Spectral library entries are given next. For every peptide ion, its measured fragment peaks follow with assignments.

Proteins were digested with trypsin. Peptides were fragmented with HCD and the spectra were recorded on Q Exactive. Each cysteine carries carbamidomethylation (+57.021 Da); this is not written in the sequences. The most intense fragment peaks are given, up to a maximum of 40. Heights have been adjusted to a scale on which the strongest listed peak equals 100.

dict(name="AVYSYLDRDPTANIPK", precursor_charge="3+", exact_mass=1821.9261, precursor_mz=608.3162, mz_values=np.array([129.10,130.09,136.08,143.12,147.11,171.11,178.09,183.15,187.14,223.11,226.15,235.14,244.17,251.10,357.25,396.15,506.28,620.34,639.79,701.87,740.43,745.39,745.89,750.34,818.41,826.92,827.42,863.42,883.42,913.40,927.57,1046.49,1131.58,1133.52,1160.57,1218.61,1246.60,1296.58,1381.67,1409.67]), intensity_values=np.array([19,4,71,80,14,25,5,4,3,15,19,4,100,9,4,5,5,8,4,9,8,17,18,6,3,22,25,4,4,13,4,4,3,8,4,8,9,18,20,15]), ann=["y1-18","y1-17","imm. Y","a2","y1","b2","","","","int. YS-28","y2-18","","y2","int. YS","y3","","y9(2+)","y11(2+)","","y12(2+)","y7","y13(2+)","y13(2+) isotope","","y14-17(2+)","y14(2+)","y14(2+) isotope","","","","","","","","","","","","",""])
Confidence in the match: confident

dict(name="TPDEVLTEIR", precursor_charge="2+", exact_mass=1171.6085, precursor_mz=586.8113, mz_values=np.array([84.04,86.10,91.93,120.08,129.10,147.11,153.10,171.11,175.12,181.10,185.09,199.11,213.09,217.08,245.08,271.18,288.20,296.12,314.13,342.13,344.14,413.20,415.18,417.24,425.17,441.20,443.18,514.25,518.29,526.29,527.28,536.29,542.24,577.81,631.38,730.44,841.47,859.49,974.51,1071.56]), intensity_values=np.array([10,19,8,5,11,7,8,65,31,6,20,34,60,7,16,8,65,13,24,50,8,7,8,13,5,20,32,6,50,5,7,50,9,6,100,60,5,54,83,13]), ann=["imm. E-18","imm. L/I","","","","","","a2","y1","b2-18","int. PD-28","b2","int. PD","int. DE-28","int. DE","y2-17","y2","b3-18","b3","int. PDE","int. DEV","","a4","y3","b4-18","int. PDEV","b4","a5","y4","","y9-18(2+)","y9(2+)","b5","p-18(2+)","y5","y6","y7-18","y7","y8","y9"])
Confidence in the match: confident

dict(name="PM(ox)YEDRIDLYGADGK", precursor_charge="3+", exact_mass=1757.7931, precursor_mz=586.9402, mz_values=np.array([129.10,130.09,136.08,147.11,153.10,181.10,184.11,186.12,198.12,200.14,204.13,209.09,226.12,243.15,245.10,260.20,319.16,373.28,447.22,501.77,518.72,529.81,534.80,558.24,565.61,578.32,610.28,611.81,686.44,723.37,757.86,792.35,799.38,799.88,815.49,831.38,831.88,930.51,1149.52,1311.58]), intensity_values=np.array([89,28,36,45,32,23,11,19,8,8,100,29,22,9,36,13,19,8,21,8,16,13,22,8,20,15,10,8,9,9,36,9,24,26,14,13,14,45,9,14]), ann=["y1-18","y1-17","imm. Y","y1","","b2-64","","y2-18","","","y2","","","","b2","","y3","","y5","","b8(2+)","","","","p-64(3+)","","y6","y11(2+)","","y7","y13(2+)","","y14-64(2+)","y14-64(2+) isotope","","y14(2+)","y14(2+) isotope","","b9",""])
Confidence in the match: confident